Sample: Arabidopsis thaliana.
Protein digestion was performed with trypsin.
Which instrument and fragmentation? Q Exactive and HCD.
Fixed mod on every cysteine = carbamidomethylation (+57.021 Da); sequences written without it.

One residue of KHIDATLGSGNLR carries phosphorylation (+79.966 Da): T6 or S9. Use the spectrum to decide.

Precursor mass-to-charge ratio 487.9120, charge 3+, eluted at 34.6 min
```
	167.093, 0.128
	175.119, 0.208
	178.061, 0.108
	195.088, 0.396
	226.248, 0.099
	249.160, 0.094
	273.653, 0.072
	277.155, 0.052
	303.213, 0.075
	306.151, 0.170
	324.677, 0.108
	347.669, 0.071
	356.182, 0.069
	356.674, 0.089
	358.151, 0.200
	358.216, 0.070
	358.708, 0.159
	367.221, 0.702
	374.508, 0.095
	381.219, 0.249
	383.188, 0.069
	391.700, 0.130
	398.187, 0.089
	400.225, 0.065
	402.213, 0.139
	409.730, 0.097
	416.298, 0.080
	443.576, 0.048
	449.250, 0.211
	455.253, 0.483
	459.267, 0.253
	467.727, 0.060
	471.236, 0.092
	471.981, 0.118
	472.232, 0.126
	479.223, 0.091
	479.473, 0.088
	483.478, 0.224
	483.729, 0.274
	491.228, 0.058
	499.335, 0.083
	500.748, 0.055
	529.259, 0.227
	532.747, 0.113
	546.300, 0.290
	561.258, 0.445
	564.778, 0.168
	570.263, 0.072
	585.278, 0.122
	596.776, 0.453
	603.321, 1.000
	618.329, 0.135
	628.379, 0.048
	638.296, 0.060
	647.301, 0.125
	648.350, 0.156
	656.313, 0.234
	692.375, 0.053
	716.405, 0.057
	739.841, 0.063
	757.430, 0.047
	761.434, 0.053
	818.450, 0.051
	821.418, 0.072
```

The peptide is KHIDAT(+79.97)LGSGNLR, with the modification on T6. The ion evidence from y7++ at 358.708, y5 at 546.300 and y6 at 603.321 matches a modified T6 and not a modification on S9.

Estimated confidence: 99%
Identified fragments:
y1 175.119
y5++ 273.653
b6-H3PO4++ 324.677
y7++ 358.708
b7-H3PO4++ 381.219
y8-H3PO4++ 400.225
b8-H3PO4++ 409.730
parent-H3PO4+++ 455.253
y4 459.267
y5 546.300
y6 603.321
y12-H3PO4++ 618.329
b6-H3PO4 648.350
y7 716.405
b7-H3PO4 761.434
b8-H3PO4 818.450